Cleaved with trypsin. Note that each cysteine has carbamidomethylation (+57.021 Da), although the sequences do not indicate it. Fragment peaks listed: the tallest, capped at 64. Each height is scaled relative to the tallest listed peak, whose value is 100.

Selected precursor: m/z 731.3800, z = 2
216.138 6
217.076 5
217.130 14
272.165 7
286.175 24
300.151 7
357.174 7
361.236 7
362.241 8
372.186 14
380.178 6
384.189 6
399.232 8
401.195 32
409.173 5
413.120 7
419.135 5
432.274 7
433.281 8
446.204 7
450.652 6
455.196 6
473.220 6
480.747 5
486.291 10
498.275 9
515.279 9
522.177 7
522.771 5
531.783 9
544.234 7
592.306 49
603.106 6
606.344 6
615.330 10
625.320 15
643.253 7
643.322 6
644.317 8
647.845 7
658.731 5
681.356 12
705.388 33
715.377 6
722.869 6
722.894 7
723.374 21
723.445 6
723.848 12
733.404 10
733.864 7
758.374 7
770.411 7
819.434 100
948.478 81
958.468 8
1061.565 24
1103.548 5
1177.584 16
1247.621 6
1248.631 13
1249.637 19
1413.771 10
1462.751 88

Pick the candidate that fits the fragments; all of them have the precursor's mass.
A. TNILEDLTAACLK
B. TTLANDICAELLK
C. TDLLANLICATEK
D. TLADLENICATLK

Option: D; peptide: TLADLENICATLK. Per candidate, the matched b and y ions number 0 for A, 1 for B, 1 for C and 9 for D.

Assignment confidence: very high, 99%
Peak annotations: {"y_7+": 819.434, "y_8+": 948.478, "y_5+": 592.306, "y_6+": 705.388, "b_4+": 401.195, "b_3+": 286.175, "y_9+": 1061.565, "b_6-H2O+": 625.320, "a_6+": 615.330, "y_4+": 432.274, "internal LEN": 357.174, "y_3+": 361.236, "internal LAD": 300.151, "internal ICAT": 446.204, "parent-NH3++": 722.869, "b_6+": 643.322, "y_11+": 1247.621, "y_9-NH3++": 522.771}